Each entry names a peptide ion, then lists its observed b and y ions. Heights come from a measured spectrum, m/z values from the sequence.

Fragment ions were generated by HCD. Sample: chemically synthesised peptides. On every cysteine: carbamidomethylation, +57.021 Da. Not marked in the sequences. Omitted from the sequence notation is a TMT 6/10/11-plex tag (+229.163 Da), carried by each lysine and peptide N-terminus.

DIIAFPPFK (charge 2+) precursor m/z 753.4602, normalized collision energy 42
MZ=345.197|INT=999 = b1
MZ=359.228|INT=20 = y4(2+)
MZ=376.276|INT=340 = y1
MZ=458.281|INT=689 = b2
MZ=523.344|INT=110 = y2
MZ=571.365|INT=649 = b3
MZ=620.397|INT=480 = y3
MZ=642.402|INT=709 = b4
MZ=717.450|INT=879 = y4
MZ=789.471|INT=160 = b5
MZ=864.518|INT=80 = y5
MZ=886.524|INT=10 = b6
MZ=935.555|INT=30 = y6
MZ=1048.639|INT=10 = y7

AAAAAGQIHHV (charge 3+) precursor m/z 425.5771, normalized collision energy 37
MZ=118.086|INT=10 = y1
MZ=253.148|INT=10 = y4(2+)
MZ=255.145|INT=450 = y2
MZ=301.207|INT=130 = b1
MZ=345.688|INT=30 = y6(2+)
MZ=372.244|INT=440 = b2
MZ=392.204|INT=190 = y3
MZ=443.282|INT=999 = b3
MZ=505.288|INT=60 = y4
MZ=514.319|INT=779 = b4
MZ=585.356|INT=110 = b5
MZ=642.377|INT=60 = b6
MZ=690.368|INT=80 = y6
MZ=761.405|INT=30 = y7
MZ=770.436|INT=40 = b7
MZ=883.520|INT=10 = b8

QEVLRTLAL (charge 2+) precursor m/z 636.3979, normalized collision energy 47
MZ=132.102|INT=170 = y1
MZ=203.139|INT=170 = y2
MZ=358.229|INT=440 = b1
MZ=428.266|INT=150 = b5(2+)
MZ=457.787|INT=30 = y8(2+)
MZ=478.790|INT=40 = b6(2+)
MZ=487.271|INT=999 = b2
MZ=535.332|INT=30 = b7(2+)
MZ=570.851|INT=20 = b8(2+)
MZ=573.372|INT=80 = y5
MZ=586.340|INT=749 = b3
MZ=686.456|INT=30 = y6
MZ=699.424|INT=260 = b4
MZ=785.524|INT=70 = y7
MZ=914.567|INT=50 = y8
MZ=956.573|INT=20 = b6

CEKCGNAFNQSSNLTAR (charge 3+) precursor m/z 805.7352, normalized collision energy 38
MZ=175.119|INT=789 = y1
MZ=246.156|INT=180 = y2
MZ=331.185|INT=20 = y6(2+)
MZ=347.204|INT=190 = y3
MZ=390.201|INT=250 = b1
MZ=438.754|INT=170 = b3(2+)
MZ=460.288|INT=130 = y4
MZ=518.770|INT=150 = b4(2+)
MZ=519.243|INT=230 = b2
MZ=547.280|INT=140 = b5(2+)
MZ=574.331|INT=90 = y5
MZ=604.302|INT=999 = b6(2+)
MZ=604.805|INT=559 = y11(2+)
MZ=639.820|INT=719 = b7(2+)
MZ=661.363|INT=180 = y6
MZ=690.337|INT=30 = y13(2+)
MZ=713.355|INT=390 = b8(2+)
MZ=748.395|INT=330 = y7
MZ=770.376|INT=410 = b9(2+)
MZ=834.405|INT=170 = b10(2+)
MZ=876.453|INT=170 = y8
MZ=877.921|INT=60 = b11(2+)
MZ=921.437|INT=60 = b12(2+)
MZ=948.981|INT=70 = y15(2+)
MZ=978.459|INT=150 = b13(2+)
MZ=990.496|INT=280 = y9
MZ=1013.502|INT=60 = y16(2+)
MZ=1035.001|INT=30 = b14(2+)
MZ=1085.525|INT=40 = b15(2+)
MZ=1121.043|INT=160 = b16(2+)
MZ=1137.565|INT=150 = y10
MZ=1207.596|INT=40 = b6
MZ=1208.602|INT=120 = y11
MZ=1278.634|INT=30 = b7
MZ=1322.645|INT=30 = y12
MZ=1379.666|INT=60 = y13
MZ=1539.745|INT=30 = b9

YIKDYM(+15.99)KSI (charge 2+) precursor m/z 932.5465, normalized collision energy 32
MZ=393.234|INT=587 = b1
MZ=489.805|INT=216 = b4(2+)
MZ=506.318|INT=206 = b2
MZ=576.392|INT=196 = y3
MZ=679.891|INT=93 = y7(2+)
MZ=736.433|INT=165 = y8(2+)
MZ=823.483|INT=525 = b7(2+)
MZ=863.576|INT=237 = b3
MZ=866.999|INT=299 = b8(2+)
MZ=886.491|INT=371 = y5
MZ=978.602|INT=999 = b4
MZ=1001.518|INT=113 = y6
MZ=1358.775|INT=82 = y7
MZ=1471.859|INT=72 = y8
MZ=1645.959|INT=196 = b7

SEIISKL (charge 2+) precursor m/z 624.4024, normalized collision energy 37
MZ=132.102|INT=40 = y1
MZ=317.202|INT=360 = b1
MZ=446.245|INT=959 = b2
MZ=489.360|INT=190 = y2
MZ=558.855|INT=460 = b6(2+)
MZ=559.329|INT=999 = b3
MZ=576.392|INT=619 = y3
MZ=672.413|INT=649 = b4
MZ=689.476|INT=549 = y4
MZ=759.445|INT=180 = b5
MZ=802.560|INT=320 = y5
MZ=931.603|INT=240 = y6